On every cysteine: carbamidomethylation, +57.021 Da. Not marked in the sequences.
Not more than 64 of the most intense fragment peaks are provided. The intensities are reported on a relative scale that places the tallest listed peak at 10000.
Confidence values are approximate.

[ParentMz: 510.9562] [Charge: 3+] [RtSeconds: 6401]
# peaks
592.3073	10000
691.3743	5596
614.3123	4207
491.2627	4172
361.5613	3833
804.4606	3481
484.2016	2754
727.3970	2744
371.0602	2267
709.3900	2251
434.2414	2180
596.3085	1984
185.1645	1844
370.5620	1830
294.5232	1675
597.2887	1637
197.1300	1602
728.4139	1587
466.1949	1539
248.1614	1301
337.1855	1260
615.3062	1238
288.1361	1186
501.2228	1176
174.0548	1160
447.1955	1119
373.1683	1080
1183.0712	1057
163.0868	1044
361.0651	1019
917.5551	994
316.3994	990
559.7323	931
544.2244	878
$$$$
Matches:
  QLDSGLLLVTGPW[Trp->Kynurenin]K (very likely, 90%)
Mods: oxidation to kynurenine on W13 | Molecular formula: C70H115N17O21 | Monoisotopic mass: 1529.8453 Da | Precursor mass error: +0.9 ppm | Share of listed intensity explained: 63% | Cleavages seen: 8 of 13 | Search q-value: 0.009
Matched peaks: 337.1855 y2+ +W[Trp->Kynurenin]K, 434.2414 y3+ +P, 491.2627 y4+ +G, 592.3073 y5+ +T, 691.3743 y6+ +V, 804.4606 y7+ +L, 917.5551 y8+ +L, 501.2228 b5+, 614.3123 b6+ +L, 727.3970 b7+ +L, 484.2016 b5-NH3+, 596.3085 b6-H2O+, 597.2887 b6-NH3+, 709.3900 b7-H2O+, 288.1361 int. PW[Trp->Kynurenin], 373.1683 int. LDSG

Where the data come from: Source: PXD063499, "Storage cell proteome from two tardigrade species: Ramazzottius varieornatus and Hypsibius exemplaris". Species in the dataset: Ramazzottius varieornatus and Hypsibius exemplaris. Recorded for this sample: material: storage cells; treatment: starved 48 h. Enzyme used for proteolysis: trypsin. Spectra were acquired by HCD fragmentation; the instrument was Orbitrap Exploris 480.